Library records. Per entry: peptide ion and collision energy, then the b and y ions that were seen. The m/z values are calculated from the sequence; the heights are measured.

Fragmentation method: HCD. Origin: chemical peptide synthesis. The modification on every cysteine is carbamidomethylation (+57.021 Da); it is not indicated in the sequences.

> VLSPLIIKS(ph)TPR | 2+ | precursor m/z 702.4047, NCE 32
175.1190 13 y1
213.1598 30 b2
272.1717 100 y2
300.1918 9 b3
373.2194 8 y3
447.7440 4 y7^2
510.3286 5 b5
540.2178 6 y4
552.8125 32 y9^2
596.3285 21 y10^2
623.4127 5 b6
781.3968 12 y6
894.4808 8 y7
1104.6177 8 y9
1191.6497 5 y10

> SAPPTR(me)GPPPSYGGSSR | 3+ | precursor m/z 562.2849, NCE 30
159.0764 9 b2
262.1510 4 y2
313.6483 2 y6^2
389.7140 2 b8^2
406.2045 4 y4
438.2403 2 b9^2
454.2170 4 y9^2
463.2259 13 y5
502.7434 2 y10^2
626.2892 9 y6
666.8364 6 y13^2
713.3213 11 y7
715.3628 100 y14^2
755.8679 2 b16^2
763.8892 77 y15^2
810.3741 19 y8
907.4268 6 y9

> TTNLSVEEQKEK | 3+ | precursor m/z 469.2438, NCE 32
147.1128 20 y1
203.1026 39 b2
276.1554 13 y2
317.1456 8 b3
331.1794 3 y5^2
395.7007 8 y6^2
404.2504 21 y3
430.2296 5 b4
445.2349 17 y7^2
488.7509 43 y8^2
517.2617 8 b5
532.3090 19 y4
545.2930 31 y9^2
602.3144 30 y10^2
652.8383 20 y11^2
661.3515 33 y5
790.3941 76 y6
889.4625 45 y7
976.4946 100 y8
1089.5786 10 y9

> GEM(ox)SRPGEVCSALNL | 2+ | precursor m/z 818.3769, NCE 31
132.1019 7 y1
187.0713 8 b2
246.1448 87 y2
334.1067 9 b3
359.2289 20 y3
480.2162 22 b9^2
560.2315 26 b10^2
577.2399 82 b5
603.7476 32 b11^2
639.2661 100 b12^2
674.2927 7 b6
695.8081 42 b13^2
752.8296 13 b14^2
860.3567 50 b8
959.4251 64 b9
1059.5139 12 y10
1119.4558 27 b10
1206.4878 21 b11
1277.5249 78 b12
1390.6090 61 b13

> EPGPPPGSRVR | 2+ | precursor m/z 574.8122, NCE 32
175.1190 5 y1
227.1026 1 b2
384.7274 3 y7^2
433.2538 18 y8^2
461.7645 21 y9^2
510.2909 100 y10^2
671.3947 5 y6
768.4475 7 y7
865.5002 2 y8
922.5217 4 y9
974.5054 1 b10

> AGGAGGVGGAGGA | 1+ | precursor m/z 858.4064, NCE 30
186.0873 18 b3
204.0979 27 y3
257.1244 22 b4
314.1459 21 b5
332.1565 18 y5
371.1674 87 b6
389.1779 73 y6
470.2358 100 b7
488.2463 51 y7
527.2573 34 b8
545.2678 30 y8
584.2787 51 b9
602.2892 52 y9
655.3158 73 b10
712.3373 25 b11
730.3478 21 y11

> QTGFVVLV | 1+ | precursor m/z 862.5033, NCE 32
230.1135 51 b2
231.1703 18 y2
287.1350 37 b3
330.2387 4 y3
434.2034 100 b4
533.2719 93 b5
632.3402 39 b6
745.4243 15 b7

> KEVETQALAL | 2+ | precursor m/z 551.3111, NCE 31
132.1019 32 y1
203.1390 43 y2
357.2133 4 b3
358.1847 17 b6^2
393.7032 19 b7^2
486.2558 7 b4
587.3035 4 b5
715.3621 28 b6
786.3992 100 b7
899.4833 40 b8
970.5204 15 b9